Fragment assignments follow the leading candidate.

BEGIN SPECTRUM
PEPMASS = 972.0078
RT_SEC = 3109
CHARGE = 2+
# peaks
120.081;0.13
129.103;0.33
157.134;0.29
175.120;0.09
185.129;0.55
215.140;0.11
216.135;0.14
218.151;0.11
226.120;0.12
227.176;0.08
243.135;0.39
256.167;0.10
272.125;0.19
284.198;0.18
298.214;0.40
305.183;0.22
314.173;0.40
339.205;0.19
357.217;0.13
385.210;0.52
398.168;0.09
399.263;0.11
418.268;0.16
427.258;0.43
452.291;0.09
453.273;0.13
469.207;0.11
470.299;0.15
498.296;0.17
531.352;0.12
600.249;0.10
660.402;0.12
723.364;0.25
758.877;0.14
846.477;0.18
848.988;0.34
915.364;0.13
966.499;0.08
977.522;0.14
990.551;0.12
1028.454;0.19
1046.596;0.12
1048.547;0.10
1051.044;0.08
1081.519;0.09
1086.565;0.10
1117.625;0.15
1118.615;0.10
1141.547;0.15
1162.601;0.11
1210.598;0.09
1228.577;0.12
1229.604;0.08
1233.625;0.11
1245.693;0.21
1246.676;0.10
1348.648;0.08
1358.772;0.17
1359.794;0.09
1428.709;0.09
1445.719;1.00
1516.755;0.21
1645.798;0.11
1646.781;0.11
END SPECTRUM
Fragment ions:
m/z 157.13: a2
m/z 185.13: b2
m/z 215.14: internal-IE-CO
m/z 216.14: internal-SK
m/z 218.15: y2
m/z 227.18: internal-LI
m/z 243.14: internal-IE
m/z 298.21: b3
m/z 305.18: y3
m/z 314.17: internal-IEA
m/z 398.17: internal-PDAN
m/z 399.26: a4
m/z 418.27: y4
m/z 427.26: b4
m/z 469.21: internal-PDANA
m/z 470.30: a5
m/z 498.30: b5
m/z 531.35: y5
m/z 600.25: internal-PDANAM
m/z 660.40: y6
m/z 723.36: y13^2+
m/z 758.88: y14^2+
m/z 846.48: y7
m/z 966.50: b10
m/z 977.52: y8
m/z 1048.55: y9
m/z 1162.60: y10
m/z 1233.63: y11
m/z 1445.72: y13
m/z 1516.76: y14
m/z 1645.80: y15
Possible sequences:
1. ALIEAPDANAMWELLSKA | confident, 99%
Elemental formula: C87H139N21O27S
Calculated mass: 1941.9870 Da
Error: +7.2 ppm
Intensity explained: 58%
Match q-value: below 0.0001
Residues whose order the peaks leave open: A1-L2, P6-D7, K17-A18
Probably mixed in: VFPGALLQASSGAVLQAVSK, 2+, precursor 972.06. Ions: y11 1046.60, y12 1117.63, y13 1245.69, y14 1358.77

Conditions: Organisms in this study: Nitratidesulfovibrio vulgaris str. Hildenborough and Methanococcus maripaludis S2. Peptides were generated by digestion with trypsin. Instrument = Orbitrap Exploris 480; fragmentation = HCD.